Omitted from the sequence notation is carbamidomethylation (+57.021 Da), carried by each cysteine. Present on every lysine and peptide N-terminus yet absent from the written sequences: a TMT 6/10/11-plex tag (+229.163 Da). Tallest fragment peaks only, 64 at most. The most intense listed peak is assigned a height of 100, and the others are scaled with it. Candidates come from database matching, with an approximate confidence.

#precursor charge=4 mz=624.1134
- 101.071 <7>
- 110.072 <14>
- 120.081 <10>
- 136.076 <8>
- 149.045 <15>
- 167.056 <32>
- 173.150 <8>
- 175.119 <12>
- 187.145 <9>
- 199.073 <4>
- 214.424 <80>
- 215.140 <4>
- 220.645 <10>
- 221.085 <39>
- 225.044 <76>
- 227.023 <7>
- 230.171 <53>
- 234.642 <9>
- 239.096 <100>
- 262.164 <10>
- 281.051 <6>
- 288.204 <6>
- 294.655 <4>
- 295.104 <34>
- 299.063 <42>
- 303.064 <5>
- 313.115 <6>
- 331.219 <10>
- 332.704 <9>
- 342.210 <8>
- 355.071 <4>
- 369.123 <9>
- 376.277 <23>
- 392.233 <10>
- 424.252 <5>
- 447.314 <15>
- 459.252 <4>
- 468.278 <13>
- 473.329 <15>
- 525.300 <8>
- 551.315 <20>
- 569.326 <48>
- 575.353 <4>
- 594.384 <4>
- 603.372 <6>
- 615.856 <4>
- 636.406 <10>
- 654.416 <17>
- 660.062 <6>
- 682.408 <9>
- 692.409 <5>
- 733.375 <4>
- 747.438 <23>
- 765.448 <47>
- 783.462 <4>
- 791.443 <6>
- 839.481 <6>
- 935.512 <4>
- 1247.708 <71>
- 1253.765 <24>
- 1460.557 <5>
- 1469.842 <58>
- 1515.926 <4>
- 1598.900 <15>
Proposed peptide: THTITIQSEGKGSTFAK
Assignment confidence: confident, 99%
Modified residues: only the fixed ones
Molecular formula: C102[13C]12H188N25[15N]3O33
Precursor error: +1.5 ppm
Intensity explained: 36%
Backbone bonds with an ion: 11 of 16
Observed mass: 2492.424 Da
Fragment assignments: 376.277 -> y(1), 447.314 -> y(2), 594.384 -> y(3), 839.481 -> y(6), 1253.765 -> y(8), 1469.842 -> y(10), 331.219 -> b(1), 468.278 -> b(2), 234.642 -> b(2)^2+, 569.326 -> b(3), 682.408 -> b(4), 783.462 -> b(5), 392.233 -> b(5)^2+, 551.315 -> b(3)-18, 332.704 -> b(4)-18^2+, 765.448 -> b(5)-18, 654.416 -> a(4), 603.372 -> internal-KGST, 101.071 -> Imm-Q, 110.072 -> Imm-H, 120.081 -> Imm-F, 230.171 -> tag ion

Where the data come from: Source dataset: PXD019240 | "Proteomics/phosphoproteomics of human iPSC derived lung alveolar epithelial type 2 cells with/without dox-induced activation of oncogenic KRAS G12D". Organism(s): Homo sapiens. Experimental condition: strain: iPSC line with NKX2-1 GFP and SFTPC tdTomato reporters; material: iPSC-derived alveolar epithelial type 2 cells; genotype: doxycycline-inducible KRAS G12D in AAVS1; extract: whole proteome; tmt mix: doxycycline vs vehicle. Enzymatic digestion was performed using trypsin. Measured on Q Exactive HF-X. Multiply charged fragments may be listed at their singly charged m/z, since the data were charge-deconvoluted.